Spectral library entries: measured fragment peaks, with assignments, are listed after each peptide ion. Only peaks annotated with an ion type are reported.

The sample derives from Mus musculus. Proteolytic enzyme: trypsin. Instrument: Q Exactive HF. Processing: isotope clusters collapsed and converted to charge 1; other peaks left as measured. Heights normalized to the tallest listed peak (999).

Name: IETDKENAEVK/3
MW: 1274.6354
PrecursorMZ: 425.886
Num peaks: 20
147.113 394 y1
189.087 24 internal TD-CO
215.139 512 a2
217.082 35 internal TD
228.171 64 y2-H2O
243.134 231 b2
244.129 27 internal DK
246.181 500 y2
357.214 57 y3-H2O
400.712 26 y7-NH3^2
446.262 31 y4
560.305 170 y5
671.338 30 y6-H2O
689.348 367 y6
817.442 455 y7
932.469 371 y8
1015.508 69 y9-H2O
1033.518 978 y9
1144.549 999 y10-H2O
1162.561 591 y10
Estimated probability: 0.99

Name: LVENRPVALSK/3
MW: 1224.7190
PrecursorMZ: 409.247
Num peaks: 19
147.113 214 y1
185.165 468 a2
197.129 10 internal PV
201.123 193 y4-NH3^2
213.159 81 b2
216.134 67 y2-H2O
217.118 12 y2-NH3
234.145 250 y2
347.229 52 y3
418.267 28 y4
531.314 317 b10-H2O^2
548.316 10 y10-NH3^2
614.388 34 y6
851.512 40 a8
879.505 138 b8
884.531 164 y8
995.564 163 y9-H2O
1013.574 999 y9
1112.642 581 y10
Estimated probability: 0.99

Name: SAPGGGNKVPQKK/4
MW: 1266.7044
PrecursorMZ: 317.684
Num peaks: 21
147.113 139 y1
155.082 40 internal PG
159.077 298 b2
198.124 35 internal PQ-CO
212.104 39 internal PGG
226.119 451 internal PQ
243.146 20 internal NK
250.664 178 y4^2
257.197 59 y2-H2O
275.208 248 y2
283.140 51 internal APGG
354.214 172 internal PQK
370.553 55 y11^3
383.168 63 internal PGGGN
403.266 55 y3
421.268 21 y7^2
500.320 999 y4
511.263 201 internal PGGGNK
582.337 259 y12-NH3^2
1012.592 186 y10
1109.645 283 y11
Estimated probability: 0.99

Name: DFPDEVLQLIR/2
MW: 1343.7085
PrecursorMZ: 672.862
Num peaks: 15
175.119 103 y1
185.092 19 internal PD-CO
201.123 35 internal EV-CO
213.087 190 internal PD
229.118 22 internal EV
235.107 369 a2
288.202 19 y2
342.129 152 internal PDE
441.197 54 internal PDEV
529.344 134 y4
642.429 328 y5
741.496 236 y6
870.539 236 y7
985.566 306 y8
1082.619 999 y9
Estimated probability: 0.99

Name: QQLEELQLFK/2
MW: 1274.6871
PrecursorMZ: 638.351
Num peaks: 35
147.113 350 y1
215.139 139 internal LE-CO
239.114 367 b2-H2O
240.098 826 b2-NH3
241.082 36 internal EE-H2O
242.150 173 internal QL
243.134 294 internal LE
257.124 220 b2
259.092 119 internal EE
294.181 635 y2
352.197 96 b3-H2O
353.182 433 b3-NH3
354.165 56 internal LEE-H2O
355.233 40 internal LQL
370.209 35 b3
371.192 43 internal QLE
372.175 171 internal LEE
407.264 369 y3
481.240 81 b4-H2O
482.225 181 b4-NH3
517.314 25 y4-H2O
518.298 133 y4-NH3
535.323 246 y4
565.314 35 y9-H2O^2
610.284 228 b5-H2O
648.407 527 y5
723.367 181 b6-H2O
724.355 32 b6-NH3
759.439 55 y6-H2O
777.450 864 y6
851.425 574 b7-H2O
888.479 262 y7-H2O
906.494 899 y7
964.509 378 b8-H2O
1019.576 999 y8
Estimated probability: 0.99

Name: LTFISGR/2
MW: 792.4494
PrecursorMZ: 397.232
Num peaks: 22
158.092 55 y1-NH3
175.119 110 y1
187.144 270 a2
197.128 60 b2-H2O
215.114 26 y2-NH3
215.139 126 b2
221.128 69 internal TF-CO
232.140 26 y2
233.165 121 internal FI-CO
249.123 43 internal TF
261.159 35 internal FI
302.146 85 y3-NH3
319.172 388 y3
344.197 49 b3-H2O
362.207 10 b3
415.230 11 y4-NH3
432.256 465 y4
561.313 10 y5-H2O
562.300 12 y5-NH3
579.325 999 y5
662.359 43 y6-H2O
680.373 405 y6
Estimated probability: 0.99